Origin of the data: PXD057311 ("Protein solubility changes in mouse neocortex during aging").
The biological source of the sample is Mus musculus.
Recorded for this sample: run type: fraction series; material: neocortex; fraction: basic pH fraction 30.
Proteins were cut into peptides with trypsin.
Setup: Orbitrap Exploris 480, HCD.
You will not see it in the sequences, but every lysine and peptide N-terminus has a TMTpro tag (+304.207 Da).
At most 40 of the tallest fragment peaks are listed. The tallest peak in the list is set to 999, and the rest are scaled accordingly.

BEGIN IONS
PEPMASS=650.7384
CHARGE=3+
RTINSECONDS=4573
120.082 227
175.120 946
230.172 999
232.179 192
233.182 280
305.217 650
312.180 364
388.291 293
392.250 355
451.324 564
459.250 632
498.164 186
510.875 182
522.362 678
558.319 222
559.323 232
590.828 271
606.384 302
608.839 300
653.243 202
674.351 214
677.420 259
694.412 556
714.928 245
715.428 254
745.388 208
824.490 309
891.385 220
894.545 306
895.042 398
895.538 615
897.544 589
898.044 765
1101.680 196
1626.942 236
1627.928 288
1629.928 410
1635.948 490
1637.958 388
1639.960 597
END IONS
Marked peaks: 120.082 is imm. F, 305.217 is tag ion, 392.250 is b1, 451.324 is y1, 522.362 is y2, 606.384 is b3, 677.420 is b4, 694.412 is y4, 714.928 is b8++, 715.428 is b8++ 13C, 824.490 is b5
Match: SLTAFKGDAK
Confidence: near certain
Modified residues: only the fixed ones
Calculated mass: 1949.1767 Da
Mass error: +8.5 ppm
Backbone bonds with an ion: 7 of 9
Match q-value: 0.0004
Source protein: Protein CMSS1 (Cmss1, Q9CZT6)